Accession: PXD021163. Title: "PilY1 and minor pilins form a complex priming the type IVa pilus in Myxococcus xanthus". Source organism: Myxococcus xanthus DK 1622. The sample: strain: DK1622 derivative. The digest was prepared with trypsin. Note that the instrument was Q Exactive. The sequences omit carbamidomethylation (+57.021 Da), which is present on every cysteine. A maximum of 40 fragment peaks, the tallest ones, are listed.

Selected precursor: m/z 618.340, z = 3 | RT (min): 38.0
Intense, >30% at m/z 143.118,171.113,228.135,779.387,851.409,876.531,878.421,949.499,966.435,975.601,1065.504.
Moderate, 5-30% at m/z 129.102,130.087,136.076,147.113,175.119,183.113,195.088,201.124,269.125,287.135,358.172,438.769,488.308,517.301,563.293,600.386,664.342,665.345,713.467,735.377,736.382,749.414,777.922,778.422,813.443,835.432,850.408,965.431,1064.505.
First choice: GAVAGHNDGVVYIRPSIK [0.90]
Modified residues: none
Theoretical neutral mass: 1851.9955 Da
Share of listed intensity explained: 36%
Cleavages seen: 8 of 17
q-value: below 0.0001
Source protein: Large ribosomal subunit protein uL3 (rplC, A0AAE6KSM6)
Organism: Myxococcus xanthus
Measured neutral mass: 1851.998 Da
Residues the ladder does not order: G1-V3, H6-V10, R14-I17
Ions assigned:
y7+: 876.531
b10+: 878.421
b3+: 228.135
y8+: 975.601
y1+: 147.113
Imm-Y: 136.076
y6+: 713.467
y1-NH3+: 130.087
y1-H2O+: 129.102
y15++: 813.443
y13++: 749.414
y5+: 600.386
y14++ 13C: 778.422
y14++: 777.922
y7++: 438.769
y8++: 488.308
Likely interfering peptide: ASQAVFDAAVEK/2 at m/z 618.32, with b3+ 287.135, b4+ 358.172, y5+ 517.301, y9+ 949.499